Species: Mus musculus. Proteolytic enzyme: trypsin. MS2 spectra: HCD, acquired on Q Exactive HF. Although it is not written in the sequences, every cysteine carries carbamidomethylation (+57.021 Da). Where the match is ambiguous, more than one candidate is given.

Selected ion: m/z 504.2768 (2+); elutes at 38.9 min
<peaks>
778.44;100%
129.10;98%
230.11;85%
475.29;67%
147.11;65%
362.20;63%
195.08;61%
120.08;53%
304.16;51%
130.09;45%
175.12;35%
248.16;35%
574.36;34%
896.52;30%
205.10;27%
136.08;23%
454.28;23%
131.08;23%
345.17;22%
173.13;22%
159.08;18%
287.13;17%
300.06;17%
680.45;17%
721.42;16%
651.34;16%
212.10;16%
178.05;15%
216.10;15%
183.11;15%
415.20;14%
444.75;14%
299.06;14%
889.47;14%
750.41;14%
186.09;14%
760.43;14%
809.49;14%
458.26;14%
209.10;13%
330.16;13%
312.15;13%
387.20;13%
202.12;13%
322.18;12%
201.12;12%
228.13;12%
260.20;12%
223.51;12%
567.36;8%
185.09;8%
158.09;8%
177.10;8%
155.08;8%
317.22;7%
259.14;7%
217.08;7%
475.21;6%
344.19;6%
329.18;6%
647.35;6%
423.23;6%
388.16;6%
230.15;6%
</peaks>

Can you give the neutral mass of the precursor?
The value is 1006.539 Da, the product of (m/z − 1.00728) and 2.

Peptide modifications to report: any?
No, none to report.

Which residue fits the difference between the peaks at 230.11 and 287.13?
Taking the difference yields 57.02, in agreement with glycine (G), residue mass 57.02.

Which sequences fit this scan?
TQGFVLNTK (confidence 99%)

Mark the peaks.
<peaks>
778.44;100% y7
129.10;98% y1-H2O
230.11;85% b2
475.29;67% y4
147.11;65% y1
362.20;63% y3
195.08;61% ?
120.08;53% imm. F
304.16;51% int GFV
130.09;45% y1-NH3
175.12;35% ?
248.16;35% y2
574.36;34% y5
896.52;30% ?
205.10;27% int GF
136.08;23% ?
454.28;23% ?
131.08;23% ?
345.17;22% y3-NH3
173.13;22% ?
159.08;18% ?
287.13;17% b3
300.06;17% ?
680.45;17% ?
721.42;16% y6
651.34;16% ?
212.10;16% b2-H2O
178.05;15% ?
216.10;15% int NT
183.11;15% ?
415.20;14% ?
444.75;14% y8-H2O^2
299.06;14% ?
889.47;14% y8-NH3
750.41;14% ?
186.09;14% int QG
760.43;14% y7-H2O
809.49;14% ?
458.26;14% y4-NH3
209.10;13% ?
330.16;13% ?
312.15;13% ?
387.20;13% ?
202.12;13% a2
322.18;12% ?
201.12;12% ?
228.13;12% int LN
260.20;12% ?
223.51;12% ?
567.36;8% ?
185.09;8% ?
158.09;8% int QG-CO
177.10;8% int GF-CO
155.08;8% ?
317.22;7% ?
259.14;7% a3
217.08;7% ?
475.21;6% ?
344.19;6% y3-H2O
329.18;6% int LNT
647.35;6% ?
423.23;6% ?
388.16;6% ?
230.15;6% y2-H2O
</peaks>

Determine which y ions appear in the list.
y1, y2, y3, y4, y5, y6 and y7.